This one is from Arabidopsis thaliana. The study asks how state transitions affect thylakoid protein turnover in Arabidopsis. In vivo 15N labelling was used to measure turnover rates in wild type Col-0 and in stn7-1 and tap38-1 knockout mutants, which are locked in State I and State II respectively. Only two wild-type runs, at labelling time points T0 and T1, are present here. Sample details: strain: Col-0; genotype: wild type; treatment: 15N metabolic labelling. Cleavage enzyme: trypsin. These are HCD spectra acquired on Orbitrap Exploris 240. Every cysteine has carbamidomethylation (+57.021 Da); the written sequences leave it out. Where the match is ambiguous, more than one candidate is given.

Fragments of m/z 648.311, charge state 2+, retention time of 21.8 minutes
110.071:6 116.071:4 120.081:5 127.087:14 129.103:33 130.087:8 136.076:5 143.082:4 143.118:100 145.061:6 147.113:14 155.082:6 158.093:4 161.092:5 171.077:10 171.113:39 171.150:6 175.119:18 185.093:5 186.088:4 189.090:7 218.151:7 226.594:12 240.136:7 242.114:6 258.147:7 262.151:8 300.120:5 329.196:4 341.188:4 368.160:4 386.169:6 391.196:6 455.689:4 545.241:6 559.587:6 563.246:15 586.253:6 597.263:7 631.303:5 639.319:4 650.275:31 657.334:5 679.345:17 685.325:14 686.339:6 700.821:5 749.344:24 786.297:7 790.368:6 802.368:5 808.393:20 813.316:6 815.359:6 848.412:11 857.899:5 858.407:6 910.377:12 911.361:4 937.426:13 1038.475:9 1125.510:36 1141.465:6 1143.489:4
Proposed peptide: AVSTEEGEQFAK
P(correct): 0.99
Modified residues: none | Chemical formula: C55H86N14O22 | Theoretical neutral mass: 1294.6041 Da | Bonds covered: 7 of 11 | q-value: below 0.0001 | Source protein: Ras-related protein RABB1c (RABB1C, P92963) | Residues: 128-139 | Protein's organism: Arabidopsis thaliana | Observed mass: 1294.607 Da
Assignments: 120.081 (imm(F)); 129.103 (y1-H2O); 130.087 (y1-NH3); 143.118 (a2); 147.113 (y1); 161.092 (internal-ST-CO); 171.077 (internal-ST-H2O); 171.113 (b2); 189.090 (internal-ST); 218.151 (y2); 240.136 (b3-H2O); 258.147 (b3); 341.188 (b4-H2O); 679.345 (y6); 790.368 (y7-H2O); 808.393 (y7); 937.426 (y8); 1038.475 (y9); 1125.510 (y10)